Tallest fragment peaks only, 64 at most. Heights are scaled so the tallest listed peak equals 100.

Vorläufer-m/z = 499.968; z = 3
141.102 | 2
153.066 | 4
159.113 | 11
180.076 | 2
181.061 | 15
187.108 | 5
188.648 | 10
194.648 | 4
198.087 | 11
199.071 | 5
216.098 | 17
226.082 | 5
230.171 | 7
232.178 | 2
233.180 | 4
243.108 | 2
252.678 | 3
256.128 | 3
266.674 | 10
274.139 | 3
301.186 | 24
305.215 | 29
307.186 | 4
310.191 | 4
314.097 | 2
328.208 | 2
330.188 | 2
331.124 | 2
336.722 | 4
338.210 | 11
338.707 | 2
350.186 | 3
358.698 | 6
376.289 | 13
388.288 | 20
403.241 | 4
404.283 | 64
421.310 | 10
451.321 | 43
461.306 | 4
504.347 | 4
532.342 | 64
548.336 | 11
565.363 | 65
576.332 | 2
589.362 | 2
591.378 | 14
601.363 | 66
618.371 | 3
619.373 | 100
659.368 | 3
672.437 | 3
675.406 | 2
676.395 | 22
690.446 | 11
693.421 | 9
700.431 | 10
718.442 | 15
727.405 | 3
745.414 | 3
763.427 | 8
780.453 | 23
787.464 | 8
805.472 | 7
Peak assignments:
451.321,y1 +K(tmtpro)
565.363,y2 +N
693.421,y3 +Q
780.453,y4 +S
404.283,b1 +(tmtpro)-V
532.342,b2 +Q
619.373,b3 +S
718.442,b4 +V
805.472,b5 +S
548.336,y2-NH3
675.406,y3-H2O
676.395,y3-NH3
763.427,y4-NH3
601.363,b3-H2O
700.431,b4-H2O
787.464,b5-H2O
376.289,a1
504.347,a2
591.378,a3
690.446,a4
159.113,int SV-CO
187.108,int SV
198.087,int QS-H2O
216.098,int QS
243.108,int QN
256.128,int SVS-H2O
274.139,int SVS
305.215,tag ion
Putative IDs:
1. (tmtpro)-VQSVSQNK(tmtpro) - near certain
Elemental formula: C52[13C]14H114N14[15N]4O20 | Monoisotopic mass: 1496.8808 Da | Explained intensity: 77% | Cleavages seen: 7 of 7 | Source protein: U3 small nucleolar RNA-associated protein NOL7 (NOL7, Q9UMY1) | Precursor neutral mass: 1496.882 Da | Order not fixed by the main ion series: none

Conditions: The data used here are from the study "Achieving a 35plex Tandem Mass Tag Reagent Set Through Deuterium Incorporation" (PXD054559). The sample was obtained from Homo sapiens. Sample details: material: cells. enzyme=trypsin. Fragmentation technique: HCD.